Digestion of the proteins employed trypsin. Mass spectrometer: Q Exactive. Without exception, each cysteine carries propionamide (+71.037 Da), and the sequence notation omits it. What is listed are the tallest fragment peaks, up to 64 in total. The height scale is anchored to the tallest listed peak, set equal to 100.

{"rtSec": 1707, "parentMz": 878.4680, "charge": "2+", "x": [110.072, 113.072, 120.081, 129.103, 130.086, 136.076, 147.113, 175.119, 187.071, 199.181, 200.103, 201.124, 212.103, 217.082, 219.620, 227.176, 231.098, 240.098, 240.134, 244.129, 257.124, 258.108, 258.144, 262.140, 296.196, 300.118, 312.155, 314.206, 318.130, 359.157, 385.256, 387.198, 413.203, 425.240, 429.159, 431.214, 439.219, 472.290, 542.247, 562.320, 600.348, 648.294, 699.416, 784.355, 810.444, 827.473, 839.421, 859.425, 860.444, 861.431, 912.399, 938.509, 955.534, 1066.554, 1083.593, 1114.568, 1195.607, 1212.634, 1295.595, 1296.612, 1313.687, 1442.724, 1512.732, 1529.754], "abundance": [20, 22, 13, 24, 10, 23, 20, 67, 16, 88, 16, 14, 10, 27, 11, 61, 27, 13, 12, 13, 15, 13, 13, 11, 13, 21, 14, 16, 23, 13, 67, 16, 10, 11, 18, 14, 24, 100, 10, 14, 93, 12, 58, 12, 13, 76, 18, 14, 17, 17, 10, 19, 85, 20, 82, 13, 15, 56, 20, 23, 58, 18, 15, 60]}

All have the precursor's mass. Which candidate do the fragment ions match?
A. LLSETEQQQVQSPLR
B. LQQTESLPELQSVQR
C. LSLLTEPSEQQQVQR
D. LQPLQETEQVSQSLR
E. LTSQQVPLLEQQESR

Option: A; peptide: LLSETEQQQVQSPLR. b and y ions that find a matching peak: 14 for A, 1 for B, 4 for C, 2 for D and 1 for E.

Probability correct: 99%
Assigned peaks:
| m/z | ion |
|---|---|
| 175.12 | y1 |
| 199.18 | a2 |
| 201.12 | internal LS |
| 217.08 | internal SE |
| 227.18 | b2 |
| 231.10 | internal ET |
| 240.10 | internal EQ-H2O |
| 257.12 | internal QQ |
| 258.11 | internal EQ |
| 296.20 | b3-H2O |
| 300.12 | internal SET-H2O |
| 314.21 | b3 |
| 318.13 | internal SET |
| 359.16 | internal TEQ |
| 385.26 | y3 |
| 425.24 | b4-H2O |
| 431.21 | internal LSET |
| 472.29 | y4 |
| 600.35 | y5 |
| 699.42 | y6 |
| 810.44 | y7-NH3 |
| 827.47 | y7 |
| 938.51 | y8-NH3 |
| 955.53 | y8 |
| 1083.59 | y9 |
| 1195.61 | y10-NH3 |
| 1212.63 | y10 |
| 1313.69 | y11 |
| 1442.72 | y12 |
| 1512.73 | y13-NH3 |
| 1529.75 | y13 |